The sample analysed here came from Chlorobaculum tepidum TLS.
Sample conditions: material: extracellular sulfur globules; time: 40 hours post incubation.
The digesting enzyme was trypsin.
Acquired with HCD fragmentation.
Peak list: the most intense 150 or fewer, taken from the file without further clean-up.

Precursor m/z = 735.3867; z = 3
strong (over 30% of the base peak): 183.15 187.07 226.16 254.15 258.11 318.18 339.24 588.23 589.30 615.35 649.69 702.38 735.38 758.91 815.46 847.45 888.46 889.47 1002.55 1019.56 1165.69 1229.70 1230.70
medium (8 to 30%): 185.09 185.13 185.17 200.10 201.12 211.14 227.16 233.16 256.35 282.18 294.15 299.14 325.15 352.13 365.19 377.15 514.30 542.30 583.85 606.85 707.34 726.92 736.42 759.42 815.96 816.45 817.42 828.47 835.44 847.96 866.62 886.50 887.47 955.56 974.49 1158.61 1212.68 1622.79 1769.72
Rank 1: GEAPGVLFGM[Oxidation]PIAIKDNIAM[Oxidation]K (very likely)
Mods: oxidation on M10 and oxidation on M20 | Elemental formula: C98H162N24O29S2 | Intensity explained: 46% | Backbone bonds with an ion: 9 of 20 | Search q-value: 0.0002 | Protein match: Glutamyl-tRNA(Gln) amidotransferase subunit A (gatA, Q8KFQ4) | Protein's organism: Chlorobaculum tepidum | Order not shown by the fragments: G1-E2, P4-V6, L7-M10, P11-I12, A13-I14, D16-I18, M20-K21
Matched peaks:
y(2) +M[Oxidation]K 294.15
y(3) +A 365.19
y(6) +DNI 707.34
y(7) +K 835.44
y(9) +AI 1019.56
y(11) +PI 1229.70
y(11)^2 615.35
y(15)^2 847.45
y(18)^3 +PGV 649.69
b(2) +GE 187.07
b(3) +A 258.11
y(7)-H2O 817.42
y(9)-CH4SO 955.56
y(11)-CH4SO 1165.69
y(11)-NH3 1212.68
y(15)-CH4SO^2 815.46
internal-PGV 254.15
internal-PIA 282.18
internal-LFG 318.18
internal-FGM[Oxidation] 352.13
internal-PGVLF 514.30
y(15)-CH4SO^2 13C 815.96
y(15)^2 13C 847.96
y(11) 13C 1230.70